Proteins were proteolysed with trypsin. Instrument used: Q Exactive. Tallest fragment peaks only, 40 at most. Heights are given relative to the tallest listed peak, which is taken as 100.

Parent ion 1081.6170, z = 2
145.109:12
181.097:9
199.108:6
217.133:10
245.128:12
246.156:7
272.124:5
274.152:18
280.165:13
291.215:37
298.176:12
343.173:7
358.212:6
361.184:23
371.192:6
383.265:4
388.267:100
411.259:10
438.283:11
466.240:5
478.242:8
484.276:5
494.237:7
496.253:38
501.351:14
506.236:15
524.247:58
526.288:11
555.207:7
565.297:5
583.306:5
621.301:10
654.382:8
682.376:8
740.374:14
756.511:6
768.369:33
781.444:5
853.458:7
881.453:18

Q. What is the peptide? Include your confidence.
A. (+144.10)-ESYPFLPTVIDGVVLPK(+144.10), high

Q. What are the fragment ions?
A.
388.267 → y2
524.247 → b3
496.253 → a3
291.215 → y1
768.369 → b5
361.184 → b2
881.453 → b6
274.152 → b1
506.236 → b3-18
501.351 → y3
740.374 → a5
280.165 → int(PTV-18)
298.176 → int(PTV)
145.109 → whole tag
245.128 → int(PF)
526.288 → int(PTVID)
621.301 → b4
217.133 → int(PF-28)
411.259 → int(LPTV)
181.097 → int(PT-18)
246.156 → a1
853.458 → a6
343.173 → b2-18
199.108 → int(PT)
358.212 → int(PFL)
371.192 → int(DGVV)
756.511 → y6
272.124 → int(DGV)
583.306 → int(PTVIDG)

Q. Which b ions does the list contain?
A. b1, b2, b3, b4, b5 and b6.

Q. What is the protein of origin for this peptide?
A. Carboxylesterase 1D (Ces1d, Q8VCT4), residues 313 to 329.

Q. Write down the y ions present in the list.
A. y1, y2, y3 and y6.